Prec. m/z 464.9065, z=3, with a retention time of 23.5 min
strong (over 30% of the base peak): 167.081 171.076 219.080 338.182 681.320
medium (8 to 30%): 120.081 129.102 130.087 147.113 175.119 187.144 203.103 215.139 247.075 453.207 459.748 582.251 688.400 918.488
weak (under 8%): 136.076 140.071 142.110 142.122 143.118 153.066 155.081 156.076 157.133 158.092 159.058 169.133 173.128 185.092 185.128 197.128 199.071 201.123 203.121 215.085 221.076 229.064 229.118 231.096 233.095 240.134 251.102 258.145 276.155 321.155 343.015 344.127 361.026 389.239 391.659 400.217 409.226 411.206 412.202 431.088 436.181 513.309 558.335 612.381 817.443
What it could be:
1) EMTLTEGNKLEK, probability 90%
Modifications: none | Error: +0.7 ppm | Cleavages seen: 6 of 11 | Measured neutral mass: 1391.698 Da | Stretches of unproven order: E1-L4, G7-K9
Peak labels: {"y1-H2O": 129.10, "y1-NH3": 130.09, "y1": 147.11, "a2": 233.10, "y2-H2O": 258.15, "y2": 276.16, "b3-H2O": 344.13, "y3": 389.24, "y7-H2O++": 400.22, "y7++": 409.23, "y8++": 459.75, "y6": 688.40, "y7": 817.44, "y8": 918.49}

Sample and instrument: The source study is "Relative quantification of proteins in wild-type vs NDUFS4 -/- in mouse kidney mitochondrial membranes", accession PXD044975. The sample comes from Mus musculus. Conditions of this sample: material: kidney mitochondrial membranes; genotype: Ndufs4 knockout (-/-); health: Leigh syndrome model; time: age 4-5 weeks. Proteins were subjected to digestion with trypsin. Recorded with HCD fragmentation (instrument: Q Exactive HF).